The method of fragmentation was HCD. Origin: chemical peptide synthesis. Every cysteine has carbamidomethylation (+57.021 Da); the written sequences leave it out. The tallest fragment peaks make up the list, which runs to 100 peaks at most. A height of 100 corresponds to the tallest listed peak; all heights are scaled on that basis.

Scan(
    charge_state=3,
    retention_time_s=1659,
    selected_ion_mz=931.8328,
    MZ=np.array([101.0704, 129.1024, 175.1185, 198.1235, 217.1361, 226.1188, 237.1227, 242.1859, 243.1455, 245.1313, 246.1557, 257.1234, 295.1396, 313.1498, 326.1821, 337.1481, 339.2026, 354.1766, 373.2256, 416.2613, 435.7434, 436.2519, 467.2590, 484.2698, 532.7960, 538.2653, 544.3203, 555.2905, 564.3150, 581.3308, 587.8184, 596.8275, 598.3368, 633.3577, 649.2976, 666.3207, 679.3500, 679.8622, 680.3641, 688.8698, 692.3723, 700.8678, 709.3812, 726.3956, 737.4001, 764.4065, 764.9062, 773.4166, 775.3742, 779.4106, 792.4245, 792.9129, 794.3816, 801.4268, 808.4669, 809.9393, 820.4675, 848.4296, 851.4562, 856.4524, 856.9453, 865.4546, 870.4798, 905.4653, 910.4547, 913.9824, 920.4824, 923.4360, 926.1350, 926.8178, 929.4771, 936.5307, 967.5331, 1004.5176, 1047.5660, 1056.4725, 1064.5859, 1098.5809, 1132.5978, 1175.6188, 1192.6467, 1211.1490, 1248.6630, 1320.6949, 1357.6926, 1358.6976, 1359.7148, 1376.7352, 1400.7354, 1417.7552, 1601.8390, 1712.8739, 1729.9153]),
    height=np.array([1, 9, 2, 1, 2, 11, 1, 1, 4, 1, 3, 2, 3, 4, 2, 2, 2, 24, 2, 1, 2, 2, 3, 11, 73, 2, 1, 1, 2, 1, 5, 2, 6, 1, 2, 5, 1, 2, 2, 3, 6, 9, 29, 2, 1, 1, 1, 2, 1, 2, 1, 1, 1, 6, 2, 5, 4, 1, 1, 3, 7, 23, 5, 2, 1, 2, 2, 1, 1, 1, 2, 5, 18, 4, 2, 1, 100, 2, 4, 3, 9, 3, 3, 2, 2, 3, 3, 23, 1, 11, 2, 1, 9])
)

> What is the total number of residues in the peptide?
Length: 25 residues.

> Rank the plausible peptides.
#1 MLKPQPLQQPSQPQQPPPTQQAVAR - 99%

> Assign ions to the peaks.
1064.5859 -> b9, 532.7960 -> b9++, 709.3812 -> y13++, 354.1766 -> int. QQP, 1376.7352 -> b12, 865.4546 -> b15++, 967.5331 -> y9, 226.1188 -> int. PQ, 484.2698 -> y9++, 1417.7552 -> y13, 1729.9153 -> b15, 1192.6467 -> y11, 700.8678 -> y13-NH3++, 856.9453 -> b15-NH3++, 692.3723 -> int. PQPLQQ, 598.3368 -> b5, 801.4268 -> b14++, 936.5307 -> b8, 666.3207 -> int. PSQPQQ, 870.4798 -> y8, 587.8184 -> y11-H2O++, 313.1498 -> int. QPS, 856.4524 -> b15-H2O++, 1248.6630 -> b11, 688.8698 -> b12++, 1359.7148 -> b12-NH3, 295.1396 -> int. QPS-H2O, 467.2590 -> int. QPLQ, 1175.6188 -> y11-NH3, 1211.1490 -> y22++, 246.1557 -> y2, 913.9824 -> b16++, 680.3641 -> b12-NH3++, 596.8275 -> y11++, 1047.5660 -> b9-NH3, 435.7434 -> y8++, 808.4669 -> b7, 679.8622 -> b12-H2O++, 373.2256 -> b3, 1098.5809 -> y20++, 1601.8390 -> b14, 564.3150 -> int. PQPLQ, 773.4166 -> y7, 339.2026 -> int. QPL, 929.4771 -> y17++, 217.1361 -> a2, 1320.6949 -> y12, 257.1234 -> int. QQ, 905.4653 -> b16-NH3++, 175.1185 -> y1, 538.2653 -> int. PSQPQ, 436.2519 -> int. PQPL, 920.4824 -> y17-H2O++, 1400.7354 -> y13-NH3, 764.9062 -> y14-NH3++, 242.1859 -> int. LK, 737.4001 -> b13++, 544.3203 -> y5, 792.9129 -> b14-NH3++, 764.4065 -> y14-H2O++, 198.1235 -> int. PQ-CO, 1712.8739 -> b15-NH3, 416.2613 -> y4, 101.0704 -> imm(Q), 245.1313 -> b2, 792.4245 -> b14-H2O++, 581.3308 -> b10++

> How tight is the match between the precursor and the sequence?
Calculation gives m/z 931.8325, hence an error of +0.4 ppm.

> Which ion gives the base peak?
The signal at m/z 1064.5859 is annotated b9: the first 9 residues (MLKPQPLQQ), charge 1+.

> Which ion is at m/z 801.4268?
m/z 801.4268 corresponds to b14++, i.e. the first 14 residues (MLKPQPLQQPSQPQ), charge 2+.